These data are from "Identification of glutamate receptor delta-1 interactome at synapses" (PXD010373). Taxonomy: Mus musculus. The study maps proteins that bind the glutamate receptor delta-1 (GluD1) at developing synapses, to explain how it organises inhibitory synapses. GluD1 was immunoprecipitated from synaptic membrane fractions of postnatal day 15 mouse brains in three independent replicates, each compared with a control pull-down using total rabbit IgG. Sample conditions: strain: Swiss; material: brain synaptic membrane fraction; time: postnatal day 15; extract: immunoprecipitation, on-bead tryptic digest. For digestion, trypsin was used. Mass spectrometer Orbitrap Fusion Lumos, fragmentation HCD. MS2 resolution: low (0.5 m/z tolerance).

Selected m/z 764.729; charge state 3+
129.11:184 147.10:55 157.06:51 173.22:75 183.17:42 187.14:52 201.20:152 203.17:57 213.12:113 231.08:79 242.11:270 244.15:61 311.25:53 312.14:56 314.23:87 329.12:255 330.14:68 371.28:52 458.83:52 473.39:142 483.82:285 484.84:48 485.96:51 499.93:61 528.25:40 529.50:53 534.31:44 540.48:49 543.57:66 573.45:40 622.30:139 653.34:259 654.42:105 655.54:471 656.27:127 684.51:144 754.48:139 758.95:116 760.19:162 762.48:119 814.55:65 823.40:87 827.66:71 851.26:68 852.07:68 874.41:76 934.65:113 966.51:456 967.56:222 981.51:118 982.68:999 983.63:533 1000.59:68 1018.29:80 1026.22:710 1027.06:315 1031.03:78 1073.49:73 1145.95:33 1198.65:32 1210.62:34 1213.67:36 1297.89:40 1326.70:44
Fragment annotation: 982.68 y_18^2+, 1026.22 y_19^2+, 966.51 y_9, 483.82 y_9^2+, 242.11 b_3, 653.34 y_6, 329.12 b_4, 967.56 y_9 isotope, 129.11 b_2 or y_1-H2O, 684.51 y_19^3+, 754.48 y_7, 622.30 b_7-H2O, 762.48 y_14^2+, 758.95 parent-H2O^3+, 654.42 y_6 isotope, 147.10 y_1, 371.28 y_3-NH3, 1326.70 b_13, 1210.62 b_12-NH3
Assignment: GAISPDVESQDKVPDTPPAQLK
Conf.: very likely
Not ruled out: none
Modified residues: none | Intensity explained: 52% | Bonds covered: 7 of 21 | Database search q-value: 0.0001 | Organism: Mus musculus